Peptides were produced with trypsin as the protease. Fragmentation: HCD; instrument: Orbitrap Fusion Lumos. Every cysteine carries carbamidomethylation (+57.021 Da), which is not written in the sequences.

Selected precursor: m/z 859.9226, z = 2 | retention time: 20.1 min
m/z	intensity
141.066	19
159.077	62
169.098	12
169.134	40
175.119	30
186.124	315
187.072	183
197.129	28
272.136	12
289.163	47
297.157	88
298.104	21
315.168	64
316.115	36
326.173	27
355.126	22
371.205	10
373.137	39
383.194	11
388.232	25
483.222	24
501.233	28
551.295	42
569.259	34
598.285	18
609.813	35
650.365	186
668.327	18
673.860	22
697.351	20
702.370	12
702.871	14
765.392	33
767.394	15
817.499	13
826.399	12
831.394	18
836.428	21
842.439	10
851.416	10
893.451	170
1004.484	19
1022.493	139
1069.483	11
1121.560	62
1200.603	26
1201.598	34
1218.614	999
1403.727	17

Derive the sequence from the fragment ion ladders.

Since the precursor at m/z 859.9226 has charge 2+, its neutral mass is 1717.831 Da.

y-ion series, C-terminus onward, starting at 19.018 (water plus a proton):
y1 175.119: +156.101 = R
y? 289.163: +114.044 = a mass that would fit N, or G + G
y? 388.232: +99.069 = V
y? 551.295: +163.063 = Y
y? 650.365: +99.070 = V
y? 765.392: +115.027 = D
y? 836.428: +71.036 = A
y? 893.451: +57.023 = G
y? 1022.493: +129.042 = E
y? 1121.560: +99.067 = V
y? 1218.614: +97.054 = P
y? 1403.727: +185.113 = a gap, perhaps G + K
Last y -> MH+ (whole peptide): 315.11 = a gap, perhaps E + W

The b-ion series, read from the N-terminus, with a start of 1.007 (one proton):
b? 187.072: +186.065 = a gap, perhaps W, or A + D, or E + G
b? 316.115: +129.043 = E
b? 373.137: +57.022 = G
b? 501.233: +128.096 = K
b? 598.285: +97.052 = P
b? 697.351: +99.066 = V
b? 826.399: +129.048 = E
b? 1069.483: +243.084 = a gap, perhaps D + Q, or E + N, or G + W

From these steps alone: {186.065}EGKPVEGADVYV{114.044}R.

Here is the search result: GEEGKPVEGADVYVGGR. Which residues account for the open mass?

Gap 186.065 -> GE (186.064)
Gap 114.044 -> GG (114.043)
The peptide's calculated mass is 1717.827 Da.

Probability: 99%
Fragment matches: y1 (175.119); y3 (289.163); y4 (388.232); y5 (551.295); y6 (650.365); y7 (765.392); y8 (836.428); y9 (893.451); y10 (1022.493); y11 (1121.560); y12 (1218.614); y12++ (609.813); y13++ (673.860); y14 (1403.727); y14++ (702.370); b2 (187.072); b3 (316.115); b4 (373.137); b5 (501.233); b6 (598.285); b7 (697.351); b8 (826.399); b11 (1069.483); y3-NH3 (272.136); y4-NH3 (371.205); y10-H2O (1004.484); y12-H2O (1200.603); y12-NH3 (1201.598); b3-H2O (298.104); b4-H2O (355.126); b5-H2O (483.222); a2 (159.077); p-NH3++ (851.416); int. PV-CO (169.134); int. GK (186.124); int. PV (197.129); int. EGK-H2O (297.157); int. EGK (315.168); int. PVE (326.173); int. PVEG (383.194); int. PVEGAD (569.259); y14++ isotope (702.871)